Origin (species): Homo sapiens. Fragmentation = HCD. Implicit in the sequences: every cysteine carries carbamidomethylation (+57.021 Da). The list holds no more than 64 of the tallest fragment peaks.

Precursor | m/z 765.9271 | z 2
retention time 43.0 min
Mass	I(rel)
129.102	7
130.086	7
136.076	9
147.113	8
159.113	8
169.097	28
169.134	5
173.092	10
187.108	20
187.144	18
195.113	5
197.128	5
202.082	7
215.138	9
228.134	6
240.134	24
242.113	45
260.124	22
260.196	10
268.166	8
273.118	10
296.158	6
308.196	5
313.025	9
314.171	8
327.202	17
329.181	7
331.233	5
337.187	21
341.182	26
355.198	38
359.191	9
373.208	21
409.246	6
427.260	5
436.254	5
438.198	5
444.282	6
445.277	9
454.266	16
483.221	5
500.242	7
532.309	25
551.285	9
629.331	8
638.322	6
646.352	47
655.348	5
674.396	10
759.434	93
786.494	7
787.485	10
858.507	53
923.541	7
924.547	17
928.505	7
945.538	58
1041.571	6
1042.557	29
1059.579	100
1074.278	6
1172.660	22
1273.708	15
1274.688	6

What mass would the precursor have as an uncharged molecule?
It is 1529.840 Da, since (m/z − 1.00728) × 2 gives that value.

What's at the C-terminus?
Lysine (K)

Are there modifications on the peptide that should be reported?
Negative.

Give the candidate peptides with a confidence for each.
VSATLNSVLNSNAIK 0.99

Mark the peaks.
- 129.102: y1-18
- 130.086: y1-17
- 147.113: y1
- 159.113: a2
- 169.097: b2-18
- 173.092: int(AT)
- 187.108: b2
- 187.144: int(TL-28)
- 197.128: int(TL-18)
- 202.082: int(NS)
- 215.138: int(TL)
- 228.134: int(LN)
- 240.134: b3-18
- 242.113: int(SAT-18)
- 260.124: int(SAT)
- 260.196: y2
- 273.118: int(SNA)
- 327.202: int(VLN)
- 329.181: int(TLN)
- 331.233: y3
- 341.182: b4-18
- 359.191: b4
- 373.208: int(SATL)
- 445.277: y4
- 454.266: b5-18
- 532.309: y5
- 629.331: y6-17
- 646.352: y6
- 655.348: b7-18
- 759.434: y7
- 858.507: y8
- 928.505: y9-17
- 945.538: y9
- 1041.571: y10-18
- 1042.557: y10-17
- 1059.579: y10
- 1172.660: y11
- 1273.708: y12